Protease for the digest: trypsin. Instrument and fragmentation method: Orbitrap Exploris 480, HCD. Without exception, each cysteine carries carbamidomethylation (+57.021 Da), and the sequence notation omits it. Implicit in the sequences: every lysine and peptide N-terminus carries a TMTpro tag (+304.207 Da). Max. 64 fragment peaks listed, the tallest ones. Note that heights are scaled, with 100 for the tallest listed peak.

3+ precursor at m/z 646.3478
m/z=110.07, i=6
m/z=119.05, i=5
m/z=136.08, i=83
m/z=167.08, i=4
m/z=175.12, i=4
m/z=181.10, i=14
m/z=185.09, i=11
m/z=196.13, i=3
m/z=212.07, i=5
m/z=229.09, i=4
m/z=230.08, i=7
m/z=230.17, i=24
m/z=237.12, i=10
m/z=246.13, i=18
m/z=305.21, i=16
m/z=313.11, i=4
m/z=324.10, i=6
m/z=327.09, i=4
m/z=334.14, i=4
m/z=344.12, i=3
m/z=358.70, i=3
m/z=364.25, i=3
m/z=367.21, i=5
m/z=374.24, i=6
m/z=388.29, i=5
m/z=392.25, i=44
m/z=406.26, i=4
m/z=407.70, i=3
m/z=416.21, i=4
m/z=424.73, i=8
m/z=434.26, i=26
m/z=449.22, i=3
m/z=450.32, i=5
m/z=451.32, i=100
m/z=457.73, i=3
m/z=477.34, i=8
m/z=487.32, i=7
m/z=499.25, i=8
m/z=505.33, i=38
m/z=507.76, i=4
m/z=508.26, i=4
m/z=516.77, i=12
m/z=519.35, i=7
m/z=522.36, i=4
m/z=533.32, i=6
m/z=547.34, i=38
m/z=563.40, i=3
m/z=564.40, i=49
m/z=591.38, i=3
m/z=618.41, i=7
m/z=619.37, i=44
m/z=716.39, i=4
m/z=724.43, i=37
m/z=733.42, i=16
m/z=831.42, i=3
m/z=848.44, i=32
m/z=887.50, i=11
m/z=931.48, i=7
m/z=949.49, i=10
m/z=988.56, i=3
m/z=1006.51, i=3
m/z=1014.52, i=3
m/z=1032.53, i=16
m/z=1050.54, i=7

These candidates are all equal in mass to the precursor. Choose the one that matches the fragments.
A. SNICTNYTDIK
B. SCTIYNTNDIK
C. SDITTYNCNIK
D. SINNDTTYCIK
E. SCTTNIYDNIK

Choose D, SINNDTTYCIK. Ion types: b and y; matched: 5 for A, 3 for B, 3 for C, 11 for D and 3 for E.

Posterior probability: 0.99
Fragment assignments: 136.08: imm Y, 229.09: int. NN, 230.08: int. ND, 305.21: intact tag, 324.10: int. YC, 344.12: int. NND, 364.25: a(1), 392.25: b(1), 451.32: y(1), 477.34: a(2), 487.32: b(2)-H2O, 505.33: b(2), 564.40: y(2), 591.38: a(3), 619.37: b(3), 716.39: b(4)-NH3, 724.43: y(3), 733.42: b(4), 831.42: b(5)-NH3, 848.44: b(5), 887.50: y(4), 931.48: b(6)-H2O, 949.49: b(6), 1032.53: b(7)-H2O, 1050.54: b(7)